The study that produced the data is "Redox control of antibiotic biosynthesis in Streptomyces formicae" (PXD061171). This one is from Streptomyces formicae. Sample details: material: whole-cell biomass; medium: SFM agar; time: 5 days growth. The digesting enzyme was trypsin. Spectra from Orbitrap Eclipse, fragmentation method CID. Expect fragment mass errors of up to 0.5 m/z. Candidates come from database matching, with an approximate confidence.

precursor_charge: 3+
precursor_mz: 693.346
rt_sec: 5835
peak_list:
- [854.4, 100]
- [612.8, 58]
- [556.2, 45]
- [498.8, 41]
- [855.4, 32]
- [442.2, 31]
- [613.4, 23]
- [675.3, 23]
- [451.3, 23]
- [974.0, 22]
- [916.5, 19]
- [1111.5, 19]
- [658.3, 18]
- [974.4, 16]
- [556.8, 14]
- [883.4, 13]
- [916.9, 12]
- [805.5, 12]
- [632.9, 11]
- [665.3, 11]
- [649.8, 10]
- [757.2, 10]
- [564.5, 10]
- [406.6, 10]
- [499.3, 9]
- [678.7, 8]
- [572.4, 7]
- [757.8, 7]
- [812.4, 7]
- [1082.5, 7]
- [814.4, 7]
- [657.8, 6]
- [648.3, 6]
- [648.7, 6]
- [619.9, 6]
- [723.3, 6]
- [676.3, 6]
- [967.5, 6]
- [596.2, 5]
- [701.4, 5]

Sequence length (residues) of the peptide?
It contains 15 residues.

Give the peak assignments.
757.2: y6, 854.4: y7 +P, 967.5: y8 +L, 1082.5: y9 +D, 665.3: b3 +(tmtpro)-EAC(cam), 812.4: b4 +F, 883.4: b5 +A, 442.2: b5^2+, 498.8: b6^2+ +L, 1111.5: b7 +D, 556.2: b7^2+, 612.8: b8^2+ +L, 916.5: b13^2+, 974.0: b14^2+ +D, 648.3: b3-NH3, 855.4: y7 isotope

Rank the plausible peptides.
(tmtpro)-EAC(cam)FALDLPPHEFDL - high, 99%

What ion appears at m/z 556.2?
m/z 556.2 is b7^2+: the first 7 residues (EACFALD), charge 2+.

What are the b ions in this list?
b3, b4, b5, b6, b7, b8, b13 and b14.

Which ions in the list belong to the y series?
y6, y7, y8 and y9.